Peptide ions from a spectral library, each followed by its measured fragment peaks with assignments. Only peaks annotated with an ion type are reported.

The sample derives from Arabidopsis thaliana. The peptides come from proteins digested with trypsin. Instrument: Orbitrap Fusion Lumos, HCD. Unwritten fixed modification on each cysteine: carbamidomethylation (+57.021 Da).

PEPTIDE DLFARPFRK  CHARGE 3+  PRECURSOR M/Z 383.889
'112.087' '0.021' "R-NH3 immonium"
'120.081' '0.335' "F immonium"
'129.102' '0.105' "y_1-H2O"
'130.087' '0.036' "y_1-NH3"
'147.113' '0.063' "y_1"
'191.118' '0.057' "internal FA-CO"
'201.124' '1.000' "a_2"
'219.113' '0.032' "internal FA"
'229.119' '0.070' "b_2"
'352.222' '0.020' "y_5++"
'375.215' '0.050' "internal FAR"
'379.228' '0.047' "y_6-NH3++"
'387.741' '0.290' "y_6++"
'452.763' '0.177' "y_7-NH3++"
'461.275' '0.981' "y_7++"
'517.817' '0.034' "y_8++"
'530.310' '0.025' "y_4-NH3"
'547.336' '0.141' "y_4"
'686.410' '0.028' "y_5-NH3"
'757.447' '0.038' "y_6-NH3"
Certainty: secure, 99%

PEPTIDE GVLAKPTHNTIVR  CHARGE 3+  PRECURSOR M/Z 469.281
'129.103' '1.000' "a_2"
'157.098' '0.158' "b_2"
'157.134' '0.089' "internal LA-CO"
'175.119' '0.098' "y_1"
'185.129' '0.041' "internal LA"
'200.140' '0.105' "internal AK"
'270.182' '0.083' "b_3"
'274.189' '0.027' "y_2"
'323.206' '0.060' "b_4-H2O"
'370.216' '0.103' "y_6++"
'387.273' '0.039' "y_3"
'417.252' '0.134' "y_11+++"
'420.740' '0.055' "y_7++"
'460.262' '0.077' "y_8-H2O++"
'460.756' '0.050' "y_8-NH3++"
'463.281' '0.030' "parent-H2O+++"
'488.321' '0.105' "y_4"
'524.308' '0.042' "y_9-H2O++"
'524.803' '0.055' "y_9-NH3++"
'533.314' '0.262' "y_9++"
'559.827' '0.026' "y_10-H2O++"
'560.322' '0.035' "y_10-NH3++"
'568.833' '0.194' "y_10++"
'602.365' '0.217' "y_5"
'616.369' '0.026' "b_12++"
'616.865' '0.045' "y_11-NH3++"
'625.375' '0.307' "y_11++"
'739.424' '0.081' "y_6"
'840.471' '0.068' "y_7"
'919.512' '0.023' "y_8-H2O"
'920.505' '0.042' "y_8-NH3"
'937.525' '0.504' "y_8"
Certainty: secure, 99%